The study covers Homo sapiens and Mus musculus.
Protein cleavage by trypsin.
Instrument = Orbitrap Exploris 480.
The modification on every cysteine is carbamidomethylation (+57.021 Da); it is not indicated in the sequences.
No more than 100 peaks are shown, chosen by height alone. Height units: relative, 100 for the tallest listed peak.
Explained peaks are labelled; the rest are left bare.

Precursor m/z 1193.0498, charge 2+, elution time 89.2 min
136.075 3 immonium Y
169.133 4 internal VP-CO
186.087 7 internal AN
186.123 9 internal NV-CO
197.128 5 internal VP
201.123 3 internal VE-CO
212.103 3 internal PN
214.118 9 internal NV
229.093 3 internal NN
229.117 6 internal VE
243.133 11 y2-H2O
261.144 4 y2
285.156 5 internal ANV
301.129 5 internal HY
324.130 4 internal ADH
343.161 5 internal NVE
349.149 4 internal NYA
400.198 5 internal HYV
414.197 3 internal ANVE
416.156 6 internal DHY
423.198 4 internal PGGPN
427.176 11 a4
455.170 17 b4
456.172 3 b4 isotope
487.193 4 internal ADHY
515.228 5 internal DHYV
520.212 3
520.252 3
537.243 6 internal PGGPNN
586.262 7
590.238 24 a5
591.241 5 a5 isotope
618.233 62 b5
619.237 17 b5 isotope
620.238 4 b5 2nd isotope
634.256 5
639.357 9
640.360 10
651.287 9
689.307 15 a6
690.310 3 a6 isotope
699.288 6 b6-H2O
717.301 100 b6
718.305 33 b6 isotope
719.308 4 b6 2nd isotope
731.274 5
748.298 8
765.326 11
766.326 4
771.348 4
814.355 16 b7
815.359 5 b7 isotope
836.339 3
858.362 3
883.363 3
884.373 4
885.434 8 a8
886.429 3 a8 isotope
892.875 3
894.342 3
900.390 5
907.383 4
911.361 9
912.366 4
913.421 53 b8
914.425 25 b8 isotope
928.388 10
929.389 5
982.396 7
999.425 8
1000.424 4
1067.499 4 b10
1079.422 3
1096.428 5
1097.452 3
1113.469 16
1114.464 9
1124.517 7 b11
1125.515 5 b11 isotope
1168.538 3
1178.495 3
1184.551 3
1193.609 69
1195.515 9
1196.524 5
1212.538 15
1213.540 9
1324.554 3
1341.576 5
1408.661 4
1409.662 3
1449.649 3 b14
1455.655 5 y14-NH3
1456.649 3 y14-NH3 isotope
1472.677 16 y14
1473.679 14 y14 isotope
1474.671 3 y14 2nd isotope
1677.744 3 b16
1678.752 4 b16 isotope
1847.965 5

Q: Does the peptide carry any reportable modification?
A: No, nothing to report.

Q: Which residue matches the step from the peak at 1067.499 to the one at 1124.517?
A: The observed gap, 57.018, agrees with the residue mass of glycine (G), 57.021.

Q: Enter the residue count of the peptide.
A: The peptide has 22 residues.

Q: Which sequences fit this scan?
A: MADHYVPVPGGPNNNNYANVEL [0.99]